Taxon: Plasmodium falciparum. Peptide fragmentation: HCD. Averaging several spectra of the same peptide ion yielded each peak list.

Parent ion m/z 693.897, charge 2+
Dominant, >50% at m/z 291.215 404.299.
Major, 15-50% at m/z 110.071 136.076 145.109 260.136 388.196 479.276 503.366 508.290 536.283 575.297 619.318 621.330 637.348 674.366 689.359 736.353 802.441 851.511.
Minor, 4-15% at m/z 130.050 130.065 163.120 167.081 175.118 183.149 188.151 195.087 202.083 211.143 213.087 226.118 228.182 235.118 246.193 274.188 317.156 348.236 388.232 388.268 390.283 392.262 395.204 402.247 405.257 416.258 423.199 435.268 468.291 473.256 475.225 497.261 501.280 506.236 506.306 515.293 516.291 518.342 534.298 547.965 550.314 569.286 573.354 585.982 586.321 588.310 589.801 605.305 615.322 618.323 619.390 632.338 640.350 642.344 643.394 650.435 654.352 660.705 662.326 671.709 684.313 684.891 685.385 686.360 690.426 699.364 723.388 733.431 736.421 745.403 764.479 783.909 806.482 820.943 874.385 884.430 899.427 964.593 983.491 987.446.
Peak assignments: 291.22 -> y1 +K[iTRAQ4plex], 404.30 -> y2 +I, 503.37 -> y3 +V, 650.44 -> y4 +F, 764.48 -> y5 +N, 851.51 -> y6 +S, 964.59 -> y7 +I, 260.14 -> b1 +[iTRAQ4plex]-D, 423.20 -> b2 +Y, 536.28 -> b3 +I, 884.43 -> b6 +SNF, 983.49 -> b7 +V, 274.19 -> y1-NH3, 605.31 -> b4-H2O, 395.20 -> a2, 508.29 -> a3, 684.89 -> p-H2O²⁺, 685.39 -> p-NH3²⁺, 136.08 -> Imm-Y, 145.11 -> tag ion
Best candidate: [iTRAQ4plex]-DYISNFVIK[iTRAQ4plex], 99%
PTMs: an iTRAQ 4-plex tag on the N-terminus and an iTRAQ 4-plex tag on K9; Formula: C60[13C]6H103N13[15N]2O17; Monoisotopic mass: 1385.7798 Da; Bonds covered: 8 of 8; Stretches of unproven order: none